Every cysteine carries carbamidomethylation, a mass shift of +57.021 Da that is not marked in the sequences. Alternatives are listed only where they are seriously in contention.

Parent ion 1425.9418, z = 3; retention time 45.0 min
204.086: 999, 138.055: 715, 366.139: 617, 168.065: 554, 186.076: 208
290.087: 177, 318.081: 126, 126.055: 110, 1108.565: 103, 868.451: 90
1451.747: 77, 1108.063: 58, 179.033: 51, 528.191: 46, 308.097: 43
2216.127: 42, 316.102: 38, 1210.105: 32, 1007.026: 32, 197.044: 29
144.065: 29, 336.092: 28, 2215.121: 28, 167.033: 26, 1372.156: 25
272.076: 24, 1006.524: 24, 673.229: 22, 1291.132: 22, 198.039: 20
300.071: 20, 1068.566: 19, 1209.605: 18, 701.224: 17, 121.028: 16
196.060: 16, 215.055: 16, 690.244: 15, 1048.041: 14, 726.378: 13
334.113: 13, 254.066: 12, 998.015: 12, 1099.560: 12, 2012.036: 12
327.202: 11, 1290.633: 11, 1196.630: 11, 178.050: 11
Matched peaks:
868.451: y8+
1068.566: y10+ +SL
1196.630: y11+ +Q
1451.747: y14+ +PSA
726.378: y14++
327.202: b3+ +VNL
138.055: ox HexNAc fragment
144.065: ox HexNAc fragment
168.065: ox HexNAc-2H2O
186.076: ox HexNAc-H2O
204.086: ox HexNAc
290.087: ox NeuGc-H2O
308.097: ox NeuGc
366.139: ox HexHexNAc
528.191: ox Hex2HexNAc
1006.524: Y0++
1108.063: Y1++
1209.605: Y2++
1290.633: Y3++
2012.036: Y0+
2215.121: Y1+
1007.026: Y0++ isotope
1108.565: Y1++ isotope
1210.105: Y2++ isotope
1291.132: Y3++ isotope
2216.127: Y1+ isotope
Suggested sequence: VNLSFPSAQSLPASDTHLK with an N-glycan of about 2262 Da, composition not settled, taking the precursor as the M+2 isotope peak, 90%

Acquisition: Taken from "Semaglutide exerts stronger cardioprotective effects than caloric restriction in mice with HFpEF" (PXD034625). Species sampled: Mus musculus. Sample conditions: material: blood plasma. The proteins had been digested by trypsin. Tandem mass spectra were obtained by HCD.